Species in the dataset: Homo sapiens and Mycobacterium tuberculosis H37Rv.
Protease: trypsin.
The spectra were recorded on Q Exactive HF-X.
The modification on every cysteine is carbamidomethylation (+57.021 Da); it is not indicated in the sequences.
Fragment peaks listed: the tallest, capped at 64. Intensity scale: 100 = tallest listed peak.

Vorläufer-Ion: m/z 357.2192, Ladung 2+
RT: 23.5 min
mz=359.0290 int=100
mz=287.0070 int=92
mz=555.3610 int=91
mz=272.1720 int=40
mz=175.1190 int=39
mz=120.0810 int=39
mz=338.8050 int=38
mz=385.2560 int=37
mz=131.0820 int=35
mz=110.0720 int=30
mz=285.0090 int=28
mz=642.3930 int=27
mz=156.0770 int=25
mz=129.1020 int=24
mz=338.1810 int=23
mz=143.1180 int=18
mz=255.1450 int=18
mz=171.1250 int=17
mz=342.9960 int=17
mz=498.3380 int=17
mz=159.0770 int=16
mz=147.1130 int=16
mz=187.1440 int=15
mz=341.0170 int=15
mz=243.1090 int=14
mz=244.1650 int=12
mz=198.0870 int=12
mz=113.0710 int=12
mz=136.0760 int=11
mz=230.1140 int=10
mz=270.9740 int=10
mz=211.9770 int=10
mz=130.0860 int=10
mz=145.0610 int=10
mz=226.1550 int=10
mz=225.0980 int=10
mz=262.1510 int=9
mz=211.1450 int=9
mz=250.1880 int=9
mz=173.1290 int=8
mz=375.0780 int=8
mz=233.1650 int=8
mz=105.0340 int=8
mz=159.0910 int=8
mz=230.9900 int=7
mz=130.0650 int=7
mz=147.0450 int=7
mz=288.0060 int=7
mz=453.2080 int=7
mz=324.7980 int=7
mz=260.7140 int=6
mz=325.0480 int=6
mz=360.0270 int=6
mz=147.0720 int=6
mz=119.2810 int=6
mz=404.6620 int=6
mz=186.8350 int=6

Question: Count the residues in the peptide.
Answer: A total of 7 residues.

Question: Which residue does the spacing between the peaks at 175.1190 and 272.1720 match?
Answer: The gap amounts to 97.0530; the matching residue is proline (P) at residue mass 97.0528.

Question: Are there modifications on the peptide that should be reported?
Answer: Nope.

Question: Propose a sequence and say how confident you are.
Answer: ASGLLPR
Confidence in the match: 99%

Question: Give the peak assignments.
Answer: 131.0820 a(2)+ | 159.0770 b(2)+ | 175.1190 y(1)+ | 198.0870 b(3)-H2O+ | 255.1450 y(2)-NH3+ | 272.1720 y(2)+ | 385.2560 y(3)+ | 498.3380 y(4)+ | 555.3610 y(5)+ | 642.3930 y(6)+